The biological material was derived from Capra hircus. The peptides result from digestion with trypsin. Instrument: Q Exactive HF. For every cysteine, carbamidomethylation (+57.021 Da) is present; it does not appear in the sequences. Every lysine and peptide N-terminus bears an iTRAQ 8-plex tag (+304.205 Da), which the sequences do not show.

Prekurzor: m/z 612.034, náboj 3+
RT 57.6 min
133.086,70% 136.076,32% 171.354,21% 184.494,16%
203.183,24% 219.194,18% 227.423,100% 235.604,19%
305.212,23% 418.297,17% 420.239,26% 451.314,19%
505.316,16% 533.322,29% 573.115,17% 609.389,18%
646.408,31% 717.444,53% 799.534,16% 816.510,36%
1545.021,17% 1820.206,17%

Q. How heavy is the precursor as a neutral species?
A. The neutral mass is 1833.080 Da, from (m/z − 1.00728) × 3.

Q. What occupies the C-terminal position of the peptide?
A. Residue: lysine (K).

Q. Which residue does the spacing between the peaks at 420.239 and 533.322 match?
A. Taking the difference yields 113.083, in agreement with leucine or isoleucine (L/I), residue mass 113.084.

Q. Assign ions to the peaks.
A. 451.314 = y1 +K | 609.389 = y3 +GT | 420.239 = b1 +D | 533.322 = b2 +L | 646.408 = b3 +L | 717.444 = b4 +A | 816.510 = b5 +V | 136.076 = imm(Y) | 305.212 = cleaved tag

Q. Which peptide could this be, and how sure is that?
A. DLLAVVFYGTK [99%]

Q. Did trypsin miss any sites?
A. Count: 0.

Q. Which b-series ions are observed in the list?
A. b1, b2, b3, b4 and b5.